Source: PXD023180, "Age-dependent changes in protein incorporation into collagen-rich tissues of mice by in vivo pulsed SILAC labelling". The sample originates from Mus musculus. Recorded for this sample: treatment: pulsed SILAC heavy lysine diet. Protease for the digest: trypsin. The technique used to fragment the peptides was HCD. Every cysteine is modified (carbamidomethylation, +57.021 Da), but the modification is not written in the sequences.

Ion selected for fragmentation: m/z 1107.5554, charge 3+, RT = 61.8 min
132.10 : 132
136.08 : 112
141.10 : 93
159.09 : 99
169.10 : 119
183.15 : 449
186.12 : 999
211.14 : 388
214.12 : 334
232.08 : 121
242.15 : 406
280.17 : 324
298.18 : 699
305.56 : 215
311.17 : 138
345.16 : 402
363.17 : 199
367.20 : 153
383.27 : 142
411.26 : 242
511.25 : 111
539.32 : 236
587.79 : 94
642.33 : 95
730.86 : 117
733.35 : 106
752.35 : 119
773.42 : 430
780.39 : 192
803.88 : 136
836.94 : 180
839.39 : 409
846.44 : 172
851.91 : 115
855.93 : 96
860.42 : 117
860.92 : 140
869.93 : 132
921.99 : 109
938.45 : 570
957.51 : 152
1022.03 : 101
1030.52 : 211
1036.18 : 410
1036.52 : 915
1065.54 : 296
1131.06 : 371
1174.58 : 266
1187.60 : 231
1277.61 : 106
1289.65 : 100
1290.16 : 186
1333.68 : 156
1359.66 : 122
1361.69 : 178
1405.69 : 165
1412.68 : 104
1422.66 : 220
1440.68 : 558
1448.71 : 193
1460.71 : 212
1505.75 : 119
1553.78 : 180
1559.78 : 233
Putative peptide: NVPLSSGSGFIMSEAGLIVTNAHVVSSSSTASGR picked at isotope +1, 0.85
Modified residues: none
Formula: C140H231N41O50S
Matched intensity: 60%
Protein: Serine protease HTRA3 (Htra3, Q9D236)
Protein positions: 175-208
Species: Mus musculus
Precursor neutral mass: 3319.644 Da (M+1 peak)
Order not fixed by the main ion series: N1-V2, G7-S8, G9-F10, G16-L17, N21-A22, H23-V24, S27-R34
Peak labels:
* 186.12 = a2
* 214.12 = b2
* 242.15 = internal AGL
* 280.17 = internal PLS-H2O
* 298.18 = internal PLS
* 311.17 = b3
* 383.27 = internal GLIV
* 587.79 = y12++
* 730.86 = y15++
* 752.35 = y8
* 780.39 = y16++
* 836.94 = y17++
* 839.39 = y9
* 921.99 = y19++
* 938.45 = y10
* 957.51 = y20++
* 1022.03 = y21++
* 1036.18 = y32+++
* 1036.52 = y32+++ 13C
* 1065.54 = y22++
* 1131.06 = y23++
* 1174.58 = y12
* 1187.60 = y24++
* 1277.61 = b13
* 1289.65 = y26++
* 1290.16 = y26++ 13C
* 1359.66 = y14
* 1361.69 = y28++
* 1448.71 = y30++
* 1460.71 = y15
* 1553.78 = y32++
* 1559.78 = y16